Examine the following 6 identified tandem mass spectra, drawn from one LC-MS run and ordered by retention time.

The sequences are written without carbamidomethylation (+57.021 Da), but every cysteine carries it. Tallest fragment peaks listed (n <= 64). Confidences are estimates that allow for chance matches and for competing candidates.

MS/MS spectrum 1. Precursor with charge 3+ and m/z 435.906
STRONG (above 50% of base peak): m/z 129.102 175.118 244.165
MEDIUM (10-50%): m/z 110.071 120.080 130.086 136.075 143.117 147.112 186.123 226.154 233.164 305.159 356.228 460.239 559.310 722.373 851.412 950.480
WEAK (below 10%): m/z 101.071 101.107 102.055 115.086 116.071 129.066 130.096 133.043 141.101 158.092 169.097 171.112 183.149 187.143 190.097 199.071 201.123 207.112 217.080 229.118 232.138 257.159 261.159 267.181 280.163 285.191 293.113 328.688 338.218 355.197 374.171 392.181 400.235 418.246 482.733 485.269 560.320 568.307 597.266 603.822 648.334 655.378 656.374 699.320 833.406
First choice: VAGKVEYVSEPK
How sure: very high
Source protein: LIM zinc-binding domain-containing protein (MEDL_68102, A0A8S3VFX6)
Assigned peaks: 101.07 [int. AG-CO]; 101.11 [K immonium]; 102.06 [E immonium]; 129.07 [int. AG]; 129.10 [y1-H2O]; 130.09 [y1-NH3]; 136.08 [Y immonium]; 143.12 [a2]; 147.11 [y1]; 171.11 [b2]; 186.12 [int. GK]; 199.07 [int. SE-H2O]; 201.12 [int. VE-CO]; 217.08 [int. SE]; 226.15 [y2-H2O]; 229.12 [int. VE]; 244.17 [y2]; 257.16 [int. AGK]; 285.19 [int. GKV]; 293.11 [int. EY]; 338.22 [b4-H2O]; 355.20 [y3-H2O]; 356.23 [b4]; 374.17 [int. VEY-H2O]; 392.18 [int. VEY]; 460.24 [y4]; 559.31 [y5]; 568.31 [y10++]; 603.82 [y11++]; 722.37 [y6]; 833.41 [y7-H2O]; 851.41 [y7]; 950.48 [y8]

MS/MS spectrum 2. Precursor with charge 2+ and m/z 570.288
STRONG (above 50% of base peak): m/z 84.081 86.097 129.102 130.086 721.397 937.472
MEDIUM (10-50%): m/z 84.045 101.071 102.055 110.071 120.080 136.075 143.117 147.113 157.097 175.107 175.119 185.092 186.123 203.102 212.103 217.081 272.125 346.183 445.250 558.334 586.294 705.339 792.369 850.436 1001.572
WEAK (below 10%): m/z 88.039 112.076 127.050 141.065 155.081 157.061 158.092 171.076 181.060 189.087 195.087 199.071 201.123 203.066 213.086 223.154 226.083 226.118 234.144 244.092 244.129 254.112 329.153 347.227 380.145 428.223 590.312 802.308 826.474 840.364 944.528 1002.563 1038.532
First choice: TTSEYLVGNR
How sure: very high
Assigned peaks: 84.05 [E-H2O immonium]; 86.10 [L/I immonium]; 102.06 [E immonium]; 129.10 [int. VG-CO]; 136.08 [Y immonium]; 157.10 [int. VG]; 158.09 [y1-NH3]; 171.08 [int. TS-H2O]; 175.11 [a2]; 175.12 [y1]; 185.09 [b2-H2O]; 189.09 [int. TS]; 199.07 [int. SE-H2O]; 203.10 [b2]; 217.08 [int. SE]; 272.13 [b3-H2O]; 329.15 [y3-NH3]; 346.18 [y3]; 380.15 [int. SEY]; 428.22 [y4-NH3]; 445.25 [y4]; 558.33 [y5]; 721.40 [y6]; 850.44 [y7]; 937.47 [y8]

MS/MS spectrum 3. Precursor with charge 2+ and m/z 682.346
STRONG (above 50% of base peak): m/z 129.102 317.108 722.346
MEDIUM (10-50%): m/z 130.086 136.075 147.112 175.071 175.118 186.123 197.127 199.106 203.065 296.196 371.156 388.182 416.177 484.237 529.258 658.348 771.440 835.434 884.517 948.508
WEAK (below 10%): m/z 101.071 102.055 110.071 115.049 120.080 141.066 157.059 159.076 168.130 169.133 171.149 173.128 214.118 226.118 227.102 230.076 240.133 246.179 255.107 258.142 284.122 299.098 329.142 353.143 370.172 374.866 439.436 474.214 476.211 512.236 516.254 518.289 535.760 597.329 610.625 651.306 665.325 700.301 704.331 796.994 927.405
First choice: SDNVLLGM[Oxidation]NGTVK
How sure: very high
Assigned peaks: 129.10 [y1-H2O]; 130.09 [y1-NH3]; 147.11 [y1]; 175.07 [a2]; 203.07 [b2]; 240.13 [int. GTV-H2O]; 246.18 [y2]; 258.14 [int. GTV]; 299.10 [b3-H2O]; 317.11 [b3]; 329.14 [int. DNV]; 388.18 [a4]; 416.18 [b4]; 512.24 [b5-NH3]; 518.29 [y5]; 529.26 [b5]; 658.35 [y7-CH4SO]; 665.33 [y6]; 704.33 [y7-H2O]; 722.35 [y7]; 835.43 [y8]; 884.52 [y9-CH4SO]; 948.51 [y9]

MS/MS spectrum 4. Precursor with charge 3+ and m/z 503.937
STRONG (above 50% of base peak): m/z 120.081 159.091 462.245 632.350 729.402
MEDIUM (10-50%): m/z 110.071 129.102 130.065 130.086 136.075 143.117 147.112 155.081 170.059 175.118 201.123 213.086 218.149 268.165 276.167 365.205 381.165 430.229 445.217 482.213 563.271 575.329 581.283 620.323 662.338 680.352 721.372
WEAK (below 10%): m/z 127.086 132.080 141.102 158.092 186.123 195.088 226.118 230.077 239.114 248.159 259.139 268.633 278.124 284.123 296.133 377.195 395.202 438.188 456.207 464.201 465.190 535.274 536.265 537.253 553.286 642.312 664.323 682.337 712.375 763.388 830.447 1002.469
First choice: WGHTVVTPGIWTR
How sure: very high
Source protein: NAD(P)H oxidase (H2O2-forming) (MEDL_7909, A0A8S3QDP3)
Assigned peaks: 110.07 [H immonium]; 127.09 [int. PG-CO]; 155.08 [int. PG]; 158.09 [y1-NH3]; 159.09 [W immonium]; 175.12 [y1]; 195.09 [int. GH]; 201.12 [int. TV]; 239.11 [int. HT]; 259.14 [y2-NH3]; 268.17 [int. PGI]; 276.17 [y2]; 278.12 [int. GHT-H2O]; 296.13 [int. GHT]; 365.21 [y6++]; 381.17 [b3]; 395.20 [int. GHTV]; 445.22 [y3-NH3]; 462.25 [y3]; 464.20 [b4-H2O]; 482.21 [b4]; 553.29 [a5]; 563.27 [b5-H2O]; 575.33 [y4]; 581.28 [b5]; 632.35 [y5]; 662.34 [b6-H2O]; 680.35 [b6]; 712.38 [y6-NH3]; 729.40 [y6]; 763.39 [b7-H2O]; 830.45 [y7]

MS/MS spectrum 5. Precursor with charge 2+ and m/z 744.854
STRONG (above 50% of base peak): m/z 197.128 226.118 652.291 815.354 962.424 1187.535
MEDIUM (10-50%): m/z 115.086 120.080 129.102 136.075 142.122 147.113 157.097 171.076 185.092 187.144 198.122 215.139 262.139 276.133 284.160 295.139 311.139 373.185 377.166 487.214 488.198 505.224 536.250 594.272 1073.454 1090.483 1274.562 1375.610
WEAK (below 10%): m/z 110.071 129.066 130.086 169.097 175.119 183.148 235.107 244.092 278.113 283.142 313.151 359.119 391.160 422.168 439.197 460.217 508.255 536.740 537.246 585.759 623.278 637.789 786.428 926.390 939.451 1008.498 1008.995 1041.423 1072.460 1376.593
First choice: ITSPQFYFQDDK
How sure: very high
Assigned peaks: 120.08 [F immonium]; 129.10 [y1-H2O]; 130.09 [y1-NH3]; 136.08 [Y immonium]; 147.11 [y1]; 157.10 [int. SP-CO]; 185.09 [int. SP]; 187.14 [a2]; 197.13 [b2-H2O]; 198.12 [int. PQ-CO]; 215.14 [b2]; 226.12 [int. PQ]; 244.09 [int. QD]; 262.14 [y2]; 276.13 [int. QF]; 283.14 [int. FY-CO]; 284.16 [b3-H2O]; 295.14 [int. SPQ-H2O]; 311.14 [int. FY]; 313.15 [int. SPQ]; 359.12 [int. QDD]; 373.19 [int. PQF]; 377.17 [y3]; 391.16 [int. FQD]; 439.20 [int. QFY]; 460.22 [int. SPQF]; 487.21 [y4-H2O]; 488.20 [y4-NH3]; 505.22 [y4]; 536.25 [int. PQFY]; 536.74 [y8-H2O++]; 537.25 [y8-H2O++ M+1]; 585.76 [y9-NH3++]; 594.27 [y9++]; 637.79 [y10++]; 652.29 [y5]; 815.35 [y6]; 962.42 [y7]; 1073.45 [y8-NH3]; 1090.48 [y8]; 1187.54 [y9]; 1274.56 [y10]; 1375.61 [y11]

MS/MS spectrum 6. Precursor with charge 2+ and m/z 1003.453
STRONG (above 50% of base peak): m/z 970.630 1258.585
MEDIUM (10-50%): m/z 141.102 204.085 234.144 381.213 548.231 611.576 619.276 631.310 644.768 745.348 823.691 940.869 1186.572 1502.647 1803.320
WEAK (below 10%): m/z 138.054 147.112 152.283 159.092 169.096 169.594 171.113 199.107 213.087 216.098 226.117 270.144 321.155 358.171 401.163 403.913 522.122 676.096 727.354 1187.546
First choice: APTSFDEPSTDINSYFSK
How sure: very high
Source protein: Exocyst complex component Sec8 (MEDL_37198, A0A8S3STY9)
Assigned peaks: 141.10 [a2]; 147.11 [y1]; 169.10 [b2]; 171.11 [int. PT-CO]; 199.11 [int. PT]; 234.14 [y2]; 270.14 [b3]; 381.21 [y3]; 401.16 [int. PSTD]; 548.23 [int. PTSFD]; 619.28 [b6]; 631.31 [y5]; 745.35 [y6]; 1258.59 [y11]; 1502.65 [y13]

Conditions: Taxonomy: Mytilus edulis. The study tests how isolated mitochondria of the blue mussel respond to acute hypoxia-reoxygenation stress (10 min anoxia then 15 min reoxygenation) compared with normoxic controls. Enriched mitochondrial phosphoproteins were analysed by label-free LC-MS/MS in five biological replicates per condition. Protein digestion was performed with trypsin. Which instrument? Q Exactive.